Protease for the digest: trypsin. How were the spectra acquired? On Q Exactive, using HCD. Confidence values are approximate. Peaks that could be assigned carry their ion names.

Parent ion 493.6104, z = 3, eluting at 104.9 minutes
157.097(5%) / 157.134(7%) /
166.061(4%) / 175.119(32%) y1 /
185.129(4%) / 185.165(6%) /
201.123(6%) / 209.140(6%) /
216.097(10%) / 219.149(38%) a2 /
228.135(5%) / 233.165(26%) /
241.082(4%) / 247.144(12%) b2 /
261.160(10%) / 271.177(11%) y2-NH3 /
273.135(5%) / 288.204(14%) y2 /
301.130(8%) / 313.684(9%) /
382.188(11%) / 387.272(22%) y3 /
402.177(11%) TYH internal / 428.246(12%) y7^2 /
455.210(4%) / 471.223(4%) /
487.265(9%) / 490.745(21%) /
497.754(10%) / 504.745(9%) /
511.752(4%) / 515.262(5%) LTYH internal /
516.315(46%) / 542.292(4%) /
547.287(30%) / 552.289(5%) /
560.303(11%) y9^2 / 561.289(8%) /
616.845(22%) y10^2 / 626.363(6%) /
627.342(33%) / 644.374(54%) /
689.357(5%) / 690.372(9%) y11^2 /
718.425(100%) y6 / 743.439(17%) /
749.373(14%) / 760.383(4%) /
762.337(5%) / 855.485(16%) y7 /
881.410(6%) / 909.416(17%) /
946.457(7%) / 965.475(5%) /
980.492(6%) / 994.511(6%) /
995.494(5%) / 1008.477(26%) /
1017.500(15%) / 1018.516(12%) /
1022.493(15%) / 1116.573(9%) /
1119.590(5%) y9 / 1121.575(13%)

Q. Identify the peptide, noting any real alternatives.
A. VFLTYHPAYVLR (prob. 99%)

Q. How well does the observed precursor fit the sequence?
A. theoretical_mz=493.6100; error=+0.8 ppm.

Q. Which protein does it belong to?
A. Type-4 uracil-DNA glycosylase (dplF, O67598), residues 162 to 173.

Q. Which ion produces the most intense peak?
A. Ion: y6. m/z: 718.425. Corresponds to the last 6 residues (PAYVLR), charge 1+.